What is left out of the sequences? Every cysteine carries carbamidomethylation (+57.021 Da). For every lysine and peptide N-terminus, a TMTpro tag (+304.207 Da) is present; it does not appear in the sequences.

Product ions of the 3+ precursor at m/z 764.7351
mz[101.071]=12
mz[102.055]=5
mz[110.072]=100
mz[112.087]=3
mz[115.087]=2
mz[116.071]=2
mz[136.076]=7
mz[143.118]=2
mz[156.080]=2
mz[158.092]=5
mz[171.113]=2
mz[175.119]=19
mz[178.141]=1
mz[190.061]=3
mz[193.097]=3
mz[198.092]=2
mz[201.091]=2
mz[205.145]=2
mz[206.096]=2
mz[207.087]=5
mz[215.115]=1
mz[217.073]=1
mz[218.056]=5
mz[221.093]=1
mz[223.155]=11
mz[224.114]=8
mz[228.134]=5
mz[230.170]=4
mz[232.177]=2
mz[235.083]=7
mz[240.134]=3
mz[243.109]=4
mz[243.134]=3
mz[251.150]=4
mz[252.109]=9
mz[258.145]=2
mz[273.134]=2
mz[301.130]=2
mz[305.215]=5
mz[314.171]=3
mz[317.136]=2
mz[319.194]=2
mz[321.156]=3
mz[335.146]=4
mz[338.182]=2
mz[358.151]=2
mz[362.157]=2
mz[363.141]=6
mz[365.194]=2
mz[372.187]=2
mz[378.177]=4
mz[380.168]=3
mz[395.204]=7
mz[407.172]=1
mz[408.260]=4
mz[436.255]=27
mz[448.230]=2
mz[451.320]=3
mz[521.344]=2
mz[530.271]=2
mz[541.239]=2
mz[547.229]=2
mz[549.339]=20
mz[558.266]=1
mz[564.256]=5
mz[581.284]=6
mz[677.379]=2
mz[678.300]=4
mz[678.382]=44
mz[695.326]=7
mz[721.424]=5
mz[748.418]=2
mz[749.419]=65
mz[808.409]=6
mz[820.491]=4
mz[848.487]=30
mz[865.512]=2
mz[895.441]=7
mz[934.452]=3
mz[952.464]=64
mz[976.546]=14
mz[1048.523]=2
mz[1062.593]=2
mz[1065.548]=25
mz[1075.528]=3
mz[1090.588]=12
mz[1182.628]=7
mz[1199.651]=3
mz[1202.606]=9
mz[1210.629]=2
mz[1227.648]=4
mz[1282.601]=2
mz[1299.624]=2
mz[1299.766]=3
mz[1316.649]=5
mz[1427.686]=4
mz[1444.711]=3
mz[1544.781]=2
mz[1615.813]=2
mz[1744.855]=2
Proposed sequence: MIEAVQNHIGSLNWGYR (firm)
Precursor mass error: +1.3 ppm; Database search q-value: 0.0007; Protein match: Thioredoxin reductase 1, cytoplasmic (TXNRD1, Q16881); Observed mass: 2291.183 Da; Residues whose order the peaks leave open: none
Peak assignments: 110.072 is immonium H | 749.419 is b4 | 952.464 is y8 | 678.382 is b3 | 848.487 is b5 | 436.255 is b1 | 1065.548 is y9 | 549.339 is b2 | 175.119 is y1 | 976.546 is b6 | 101.071 is immonium Q | 1090.588 is b7 | 223.155 is internal HI-28 | 252.109 is internal NH | 1202.606 is y10 | 224.114 is internal NH-28 | 695.326 is y5 | 395.204 is y3 | 136.076 is immonium Y | 895.441 is y7 | 581.284 is y4 | 808.409 is y6 | 158.092 is y1-17 | 1316.649 is y11 | 564.256 is y4-17 | 228.134 is internal VQ | 102.055 is immonium E | 305.215 is whole tag | 721.424 is a4 | 1227.648 is b8 | 243.109 is internal QN | 408.260 is a1 | 251.150 is internal HI | 1427.686 is y12-17 | 678.300 is y5-17 | 378.177 is y3-17 | 820.491 is a5 | 314.171 is internal IEA | 321.156 is y2-17 | 1199.651 is a8 | 934.452 is y8-18 | 193.097 is internal GY-28 | 380.168 is internal QNH | 243.134 is internal IE | 112.087 is immonium R-17 | 240.134 is internal IGS-18 | 1444.711 is y12 | 143.118 is internal AV-28 | 372.187 is internal GSLN | 301.130 is internal NW | 171.113 is internal AV | 521.344 is a2 | 365.194 is internal NHI | 1299.624 is y11-17 | 1062.593 is a7 | 1210.629 is b8-17 | 1048.523 is y9-17 | 338.182 is y2 | 358.151 is internal NWG | 258.145 is internal IGS | 273.134 is internal NW-28 | 407.172 is internal WGY | 221.093 is internal GY | 215.115 is internal QN-28

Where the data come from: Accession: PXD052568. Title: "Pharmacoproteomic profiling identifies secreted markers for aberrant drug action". Sampled organism(s): Homo sapiens. Recorded for this sample: strain: HepaRG. Enzymatic digestion was performed using trypsin.